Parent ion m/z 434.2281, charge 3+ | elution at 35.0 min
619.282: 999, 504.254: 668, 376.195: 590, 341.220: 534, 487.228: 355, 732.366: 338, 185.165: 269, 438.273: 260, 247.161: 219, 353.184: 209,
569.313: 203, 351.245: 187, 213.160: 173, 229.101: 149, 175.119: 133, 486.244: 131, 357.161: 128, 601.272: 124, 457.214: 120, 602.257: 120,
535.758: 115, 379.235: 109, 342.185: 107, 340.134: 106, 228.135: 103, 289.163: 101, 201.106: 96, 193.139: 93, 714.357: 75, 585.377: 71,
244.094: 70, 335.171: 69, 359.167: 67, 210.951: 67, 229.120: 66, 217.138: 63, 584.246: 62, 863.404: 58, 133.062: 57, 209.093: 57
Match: IVQPMIDQSNR [0.99]
Mods: none
Precursor mass error: +1.5 ppm
Bonds covered: 9 of 10
Observed mass: 1299.662 Da
Peaks accounted for: 175.12 is y1 | 185.17 is a2 | 201.11 is int PM-CO | 213.16 is b2 | 228.14 is int VQ | 229.10 is int PM | 229.12 is int ID | 244.09 is int DQ | 289.16 is y2 | 341.22 is b3 | 342.19 is int PMI | 357.16 is int QPM | 359.17 is y3-NH3 | 376.20 is y3 | 438.27 is b4 | 457.21 is int PMID | 486.24 is y4-H2O | 487.23 is y4-NH3 | 504.25 is y4 | 535.76 is y9-H2O²⁺ | 569.31 is b5 | 601.27 is y5-H2O | 602.26 is y5-NH3 | 619.28 is y5 | 714.36 is y6-H2O | 732.37 is y6 | 863.40 is y7

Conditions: The sample analysed here came from Homo sapiens. The protease here was trypsin. Which fragmentation method? HCD.